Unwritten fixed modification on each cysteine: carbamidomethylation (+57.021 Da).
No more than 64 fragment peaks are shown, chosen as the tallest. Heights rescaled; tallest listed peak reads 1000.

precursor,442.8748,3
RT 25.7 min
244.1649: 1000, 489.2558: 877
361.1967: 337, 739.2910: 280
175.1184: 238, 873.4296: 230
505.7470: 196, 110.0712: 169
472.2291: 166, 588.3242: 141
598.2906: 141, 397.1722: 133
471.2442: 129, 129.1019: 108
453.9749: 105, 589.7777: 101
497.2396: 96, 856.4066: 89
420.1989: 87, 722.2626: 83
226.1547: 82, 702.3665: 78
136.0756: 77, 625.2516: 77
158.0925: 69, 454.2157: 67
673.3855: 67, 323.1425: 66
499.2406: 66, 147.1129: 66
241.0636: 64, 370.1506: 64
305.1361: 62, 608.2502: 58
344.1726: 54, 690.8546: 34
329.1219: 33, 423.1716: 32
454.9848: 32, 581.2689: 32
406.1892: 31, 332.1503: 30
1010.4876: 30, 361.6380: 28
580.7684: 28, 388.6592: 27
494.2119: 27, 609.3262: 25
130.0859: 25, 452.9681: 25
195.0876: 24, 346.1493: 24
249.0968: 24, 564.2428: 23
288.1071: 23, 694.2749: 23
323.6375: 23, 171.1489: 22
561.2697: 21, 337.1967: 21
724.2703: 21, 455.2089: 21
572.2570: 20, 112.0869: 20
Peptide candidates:
1. MGQHGNNVQWR	confident
Modified residues: none
Calculated mass: 1325.6047 Da
Backbone bonds with an ion: 8 of 10
Precursor neutral mass: 1325.603 Da
Identified fragments:
244.1649: 1000 <unknown>, 489.2558: 877 <y3>
361.1967: 337 <y2>, 739.2910: 280 <b7>
175.1184: 238 <y1>, 873.4296: 230 <y7>
505.7470: 196 <y8(2+)>, 110.0712: 169 <immonium H>
472.2291: 166 <y3-NH3>, 588.3242: 141 <y4>
598.2906: 141 <y10(2+)>, 397.1722: 133 <unknown>
471.2442: 129 <y3-H2O>, 129.1019: 108 <unknown>
453.9749: 105 <unknown>, 589.7777: 101 <y10-NH3(2+)>
497.2396: 96 <y8-NH3(2+)>, 856.4066: 89 <y7-NH3>
420.1989: 87 <unknown>, 722.2626: 83 <b7-NH3>
226.1547: 82 <unknown>, 702.3665: 78 <y5>
136.0756: 77 <unknown>, 625.2516: 77 <b6>
158.0925: 69 <y1-NH3>, 454.2157: 67 <unknown>
673.3855: 67 <unknown>, 323.1425: 66 <int. GQH>
499.2406: 66 <unknown>, 147.1129: 66 <unknown>
241.0636: 64 <unknown>, 370.1506: 64 <b7(2+)>
305.1361: 62 <unknown>, 608.2502: 58 <unknown>
344.1726: 54 <y2-NH3>, 690.8546: 34 <unknown>
329.1219: 33 <unknown>, 423.1716: 32 <int. HGNN>
454.9848: 32 <unknown>, 581.2689: 32 <unknown>
406.1892: 31 <unknown>, 332.1503: 30 <unknown>
1010.4876: 30 <y8>, 361.6380: 28 <b7-NH3(2+)>
580.7684: 28 <unknown>, 388.6592: 27 <unknown>
494.2119: 27 <unknown>, 609.3262: 25 <unknown>
130.0859: 25 <unknown>, 452.9681: 25 <unknown>
195.0876: 24 <int. HG>, 346.1493: 24 <unknown>
249.0968: 24 <unknown>, 564.2428: 23 <unknown>
288.1071: 23 <unknown>, 694.2749: 23 <unknown>
323.6375: 23 <unknown>, 171.1489: 22 <unknown>
561.2697: 21 <y9-NH3(2+)>, 337.1967: 21 <unknown>
724.2703: 21 <unknown>, 455.2089: 21 <unknown>
572.2570: 20 <unknown>, 112.0869: 20 <immonium R-NH3>

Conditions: organism=Homo sapiens. The digesting enzyme was trypsin. Fragmentation by HCD.